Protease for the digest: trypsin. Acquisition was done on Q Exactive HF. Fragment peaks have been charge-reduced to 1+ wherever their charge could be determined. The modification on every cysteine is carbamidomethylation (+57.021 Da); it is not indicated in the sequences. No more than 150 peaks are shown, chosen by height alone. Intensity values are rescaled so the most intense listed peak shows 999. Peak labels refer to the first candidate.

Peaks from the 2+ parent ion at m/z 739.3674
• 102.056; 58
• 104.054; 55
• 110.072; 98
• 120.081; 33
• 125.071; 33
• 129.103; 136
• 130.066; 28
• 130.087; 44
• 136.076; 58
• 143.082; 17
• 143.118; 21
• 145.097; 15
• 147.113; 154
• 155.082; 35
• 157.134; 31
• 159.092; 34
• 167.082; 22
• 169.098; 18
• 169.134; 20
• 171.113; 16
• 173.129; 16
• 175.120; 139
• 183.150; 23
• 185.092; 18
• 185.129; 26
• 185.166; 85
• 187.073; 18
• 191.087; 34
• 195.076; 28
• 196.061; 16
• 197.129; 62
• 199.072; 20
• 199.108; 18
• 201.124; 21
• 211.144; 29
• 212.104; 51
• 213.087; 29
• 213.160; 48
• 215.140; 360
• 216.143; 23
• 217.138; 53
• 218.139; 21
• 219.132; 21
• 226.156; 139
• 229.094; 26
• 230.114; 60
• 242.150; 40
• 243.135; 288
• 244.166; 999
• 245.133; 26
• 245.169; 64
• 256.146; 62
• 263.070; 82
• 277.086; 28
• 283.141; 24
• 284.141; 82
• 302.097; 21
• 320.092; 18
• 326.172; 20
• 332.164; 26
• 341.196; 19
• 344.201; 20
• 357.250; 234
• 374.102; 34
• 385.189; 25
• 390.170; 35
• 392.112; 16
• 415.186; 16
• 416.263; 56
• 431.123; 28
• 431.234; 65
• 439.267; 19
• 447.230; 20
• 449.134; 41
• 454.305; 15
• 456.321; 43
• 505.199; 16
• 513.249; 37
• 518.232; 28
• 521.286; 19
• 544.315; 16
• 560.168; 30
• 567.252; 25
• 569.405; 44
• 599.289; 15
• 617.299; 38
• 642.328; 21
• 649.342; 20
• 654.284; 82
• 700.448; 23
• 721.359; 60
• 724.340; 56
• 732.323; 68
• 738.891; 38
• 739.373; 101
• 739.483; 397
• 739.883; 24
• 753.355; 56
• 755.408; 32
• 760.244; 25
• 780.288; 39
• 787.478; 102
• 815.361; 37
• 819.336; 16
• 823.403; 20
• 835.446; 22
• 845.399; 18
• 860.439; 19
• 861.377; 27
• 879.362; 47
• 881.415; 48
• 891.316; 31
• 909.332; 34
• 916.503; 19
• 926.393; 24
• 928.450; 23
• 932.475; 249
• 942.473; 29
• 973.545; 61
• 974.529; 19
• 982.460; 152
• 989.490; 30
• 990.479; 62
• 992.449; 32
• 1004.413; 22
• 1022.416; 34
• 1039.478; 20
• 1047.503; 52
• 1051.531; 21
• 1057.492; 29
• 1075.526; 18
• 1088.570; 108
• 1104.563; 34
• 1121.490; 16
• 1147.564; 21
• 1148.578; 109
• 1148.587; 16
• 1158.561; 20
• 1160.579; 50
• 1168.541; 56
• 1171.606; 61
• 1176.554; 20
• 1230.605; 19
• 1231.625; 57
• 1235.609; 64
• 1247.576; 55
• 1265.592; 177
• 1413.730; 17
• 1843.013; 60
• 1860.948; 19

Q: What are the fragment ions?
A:
147.113  y1
244.166  y2
357.250  y3
456.321  y4
569.405  y5
700.448  y6
787.478  y7
973.545  y9
1088.570  y10
1235.609  y11
243.135  b2
390.170  b3
505.199  b4
909.332  b8
1022.416  b9
1121.490  b10
129.103  y1-H2O
130.087  y1-NH3
226.156  y2-H2O
1171.606  y11-CH4SO
326.172  b3-CH4SO
891.316  b8-H2O
1004.413  b9-H2O
1057.492  b10-CH4SO
215.140  a2
739.373  precursor 2+
302.097  internal DGE
320.092  internal M[Oxidation]DG
332.164  internal SML
344.201  internal MLV
374.102  internal EM[Oxidation]D-H2O
392.112  internal EM[Oxidation]D
431.234  internal SMLV
449.134  internal EM[Oxidation]DG
102.056  immonium E
104.054  immonium M
216.143  a2 isotope
245.169  y2 isotope

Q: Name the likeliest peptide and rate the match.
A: LEM[Oxidation]DGESMLVIPK (near certain)

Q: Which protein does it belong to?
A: Large ribosomal subunit protein bL25 (rplY, A0ABY3Z4S0), residues 62 to 74.

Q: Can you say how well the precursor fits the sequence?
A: Calc. m/z 739.3675, error -0.1 ppm.

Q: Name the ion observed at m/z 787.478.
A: That's y7 at m/z 787.478, in other words the last 7 residues (SMLVIPK), charge 1+.